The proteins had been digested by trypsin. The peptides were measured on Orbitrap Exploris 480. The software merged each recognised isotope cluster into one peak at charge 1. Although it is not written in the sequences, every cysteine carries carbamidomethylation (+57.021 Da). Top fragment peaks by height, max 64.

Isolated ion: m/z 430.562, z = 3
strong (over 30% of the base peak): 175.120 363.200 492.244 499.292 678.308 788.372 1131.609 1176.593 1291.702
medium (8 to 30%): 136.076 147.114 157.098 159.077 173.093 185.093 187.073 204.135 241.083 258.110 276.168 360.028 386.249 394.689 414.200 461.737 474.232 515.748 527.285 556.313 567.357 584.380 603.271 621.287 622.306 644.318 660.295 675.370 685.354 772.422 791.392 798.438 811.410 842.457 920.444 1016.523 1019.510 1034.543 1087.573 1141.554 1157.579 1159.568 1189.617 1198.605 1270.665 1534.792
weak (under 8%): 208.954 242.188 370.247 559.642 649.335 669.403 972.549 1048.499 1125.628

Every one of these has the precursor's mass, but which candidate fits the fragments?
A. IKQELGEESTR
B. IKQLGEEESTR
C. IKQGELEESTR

Candidate A: IKQELGEESTR.

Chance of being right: 99%
Explained peaks:
m/z 175.120: y1
m/z 276.168: y2
m/z 363.200: y3
m/z 492.244: y4
m/z 621.287: y5
m/z 678.308: y6
m/z 791.392: y7
m/z 920.444: y8
m/z 1048.499: y9
m/z 1176.593: y10
m/z 242.188: b2
m/z 370.247: b3
m/z 499.292: b4
m/z 669.403: b6
m/z 798.438: b7
m/z 474.232: y4-H2O
m/z 603.271: y5-H2O
m/z 660.295: y6-H2O
m/z 515.748: y9-H2O^2
m/z 1159.568: y10-NH3
m/z 159.077: int GE-CO
m/z 187.073: int GE
m/z 258.110: int QE